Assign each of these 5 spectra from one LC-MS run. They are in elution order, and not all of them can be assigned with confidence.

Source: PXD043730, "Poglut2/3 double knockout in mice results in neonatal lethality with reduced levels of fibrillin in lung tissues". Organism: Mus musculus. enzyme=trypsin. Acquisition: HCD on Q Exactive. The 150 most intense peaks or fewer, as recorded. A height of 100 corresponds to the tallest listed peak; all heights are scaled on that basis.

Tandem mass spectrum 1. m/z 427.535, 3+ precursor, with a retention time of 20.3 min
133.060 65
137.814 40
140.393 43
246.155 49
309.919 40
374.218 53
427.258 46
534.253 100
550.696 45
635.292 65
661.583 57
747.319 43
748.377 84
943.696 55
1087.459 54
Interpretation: DQC[Carbamidomethyl]KLTC[Carbamidomethyl]QAR at M+1 99%
PTMs: carbamidomethylation on C3 and carbamidomethylation on C7; Formula: C49H86N18O18S2; Calculated mass: 1278.5809 Da; Bond coverage: 5 of 9
What each peak is:
- 246.155: y2
- 374.218: y3
- 534.253: y4
- 635.292: y5
- 748.377: y6
- 1087.459: b9-H2O

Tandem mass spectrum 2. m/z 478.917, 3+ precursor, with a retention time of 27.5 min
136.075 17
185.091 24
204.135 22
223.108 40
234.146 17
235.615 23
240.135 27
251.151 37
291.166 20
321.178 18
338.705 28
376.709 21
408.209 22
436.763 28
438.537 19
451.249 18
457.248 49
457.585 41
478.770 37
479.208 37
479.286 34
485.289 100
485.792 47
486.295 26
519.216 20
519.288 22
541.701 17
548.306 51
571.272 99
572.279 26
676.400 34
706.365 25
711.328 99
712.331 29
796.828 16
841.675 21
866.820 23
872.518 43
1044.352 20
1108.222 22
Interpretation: M[Oxidation]ETSPPVKGSLSGK at M+1 90%
PTMs: oxidation on M1; Formula: C60H104N16O22S; Calculated mass: 1432.7232 Da; Bond coverage: 6 of 13
What each peak is:
- 204.135: y2
- 291.166: y3
- 338.705: y7++
- 436.763: y9++
- 457.248: parent-CH4SO+++
- 457.585: parent-CH4SO+++ 13C
- 485.289: y10++
- 485.792: y10++ 13C
- 486.295: y10++ 13C2
- 548.306: y6
- 676.400: y7
- 872.518: y9

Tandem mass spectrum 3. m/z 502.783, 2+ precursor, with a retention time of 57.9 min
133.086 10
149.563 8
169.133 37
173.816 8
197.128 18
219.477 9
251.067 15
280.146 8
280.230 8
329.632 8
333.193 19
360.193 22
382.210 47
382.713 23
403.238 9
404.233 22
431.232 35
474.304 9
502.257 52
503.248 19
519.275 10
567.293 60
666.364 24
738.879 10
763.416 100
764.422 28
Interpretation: unidentified

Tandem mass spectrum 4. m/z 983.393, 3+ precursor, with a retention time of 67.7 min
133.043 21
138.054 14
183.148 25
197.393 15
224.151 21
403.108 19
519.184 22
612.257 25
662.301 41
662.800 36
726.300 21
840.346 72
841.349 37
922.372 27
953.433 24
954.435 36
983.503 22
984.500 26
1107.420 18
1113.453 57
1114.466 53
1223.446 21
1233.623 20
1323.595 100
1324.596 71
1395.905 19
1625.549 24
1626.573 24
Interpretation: C[Pyro-carbamidomethyl]VC[Carbamidomethyl]KDGFAGEDC[Carbamidomethyl]NEPLC[Carbamidomethyl]LNNC[Carbamidomethyl]YNR 35%
What each peak is:
- 133.043: immonium C(cam)
- 403.108: b3
- 612.257: y4
- 662.301: y10++
- 662.800: y10++ 13C
- 726.300: y5
- 840.346: y6
- 841.349: y6 13C
- 953.433: y7
- 1107.420: b10
- 1113.453: y8
- 1114.466: y8 13C
- 1323.595: y10
- 1324.596: y10 13C
- 1625.549: b14

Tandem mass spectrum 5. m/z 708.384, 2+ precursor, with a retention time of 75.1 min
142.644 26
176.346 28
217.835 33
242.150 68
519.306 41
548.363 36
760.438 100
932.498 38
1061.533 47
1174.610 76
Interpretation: IQIEGDPDFRLI 90%
PTMs: none; Formula: C64H102N16O20; Calculated mass: 1414.7456 Da; Bond coverage: 5 of 11; Specificity: one end was not made by the enzyme
What each peak is:
- 242.150: b2
- 548.363: y4
- 760.438: y6
- 932.498: y8
- 1061.533: y9
- 1174.610: y10